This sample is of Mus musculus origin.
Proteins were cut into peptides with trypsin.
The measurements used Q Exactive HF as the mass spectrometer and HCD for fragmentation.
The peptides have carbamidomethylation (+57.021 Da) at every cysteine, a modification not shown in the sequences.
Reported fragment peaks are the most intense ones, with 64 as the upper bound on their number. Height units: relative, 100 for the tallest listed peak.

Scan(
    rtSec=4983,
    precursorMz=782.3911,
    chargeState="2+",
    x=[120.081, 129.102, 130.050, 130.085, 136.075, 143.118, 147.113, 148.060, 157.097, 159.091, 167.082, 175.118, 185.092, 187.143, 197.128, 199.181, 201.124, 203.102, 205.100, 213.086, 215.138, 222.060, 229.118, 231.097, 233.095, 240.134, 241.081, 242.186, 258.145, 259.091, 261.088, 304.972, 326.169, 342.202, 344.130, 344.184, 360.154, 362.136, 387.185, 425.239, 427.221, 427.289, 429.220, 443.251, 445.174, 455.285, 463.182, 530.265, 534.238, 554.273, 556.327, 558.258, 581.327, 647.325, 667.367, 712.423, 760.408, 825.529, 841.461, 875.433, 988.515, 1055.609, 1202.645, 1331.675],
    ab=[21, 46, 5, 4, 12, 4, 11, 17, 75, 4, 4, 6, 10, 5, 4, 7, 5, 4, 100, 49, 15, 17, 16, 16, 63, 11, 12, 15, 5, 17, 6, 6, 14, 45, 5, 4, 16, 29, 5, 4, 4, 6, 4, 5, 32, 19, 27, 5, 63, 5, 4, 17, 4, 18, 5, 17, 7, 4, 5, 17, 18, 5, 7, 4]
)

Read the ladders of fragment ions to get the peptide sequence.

Neutral precursor mass: 1562.768 Da, from m/z 782.3911 at charge 2+.

y series (read from the C-terminus; start 19.018, water plus a proton):
y1 148.060: +129.042 = E
y(n) 534.238: +386.178 = a stretch that the mass alone does not identify
y(n) 647.325: +113.087 = L/I
y(n) 760.408: +113.083 = L/I
y(n) 875.433: +115.025 = D
y(n) 988.515: +113.082 = L/I
y(n) 1202.645: +214.130 = a mass that would fit L/I + T
y(n) 1331.675: +129.030 = E
From: last y ion; to: whole peptide (MH+); difference: 232.10 = a mass that would fit M + T

b series, N-terminal residue first, counted from a proton (1.007):
b2 233.095: +232.088 = a mass that would fit M + T
b3 362.136: +129.041 = E
b4 463.182: +101.046 = T

The complement of y 988.515 lies 113.09 from b 463.182: L/I

These singly charged ions give only part of the sequence: {232.088}ETLLDLL{386.178}E. Mass does not tell L from I, so L stands for either.

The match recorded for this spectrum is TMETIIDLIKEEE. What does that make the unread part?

- TM: calculated 232.088, observed 232.088
- KEE: calculated 386.180, observed 386.178
Peptide mass: 1562.775 Da (calculated).

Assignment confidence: 99%
Explained peaks:
205.100,a2
233.095,b2
534.238,y4
213.086,internal-ET-H2O
342.202,internal-IID
445.174,b4-H2O
362.136,b3
463.182,b4
455.285,internal-IIDL
647.325,y5
988.515,y8
148.060,y1
259.091,y2-H2O
875.433,y7
558.258,b5-H2O
231.097,internal-ET
229.118,internal-ID
242.186,internal-IK
215.138,internal-TI
240.134,internal-KE-H2O
760.408,y6
1202.645,y10
261.088,internal-ME
130.050,y1-H2O
443.251,internal-TIID
201.124,internal-ID-CO
387.185,internal-KEE
344.130,b3-H2O
258.145,internal-KE
187.143,internal-TI-CO
197.128,internal-TI-H2O
1331.675,y11
203.102,internal-ET-CO
429.220,y7-H2O²⁺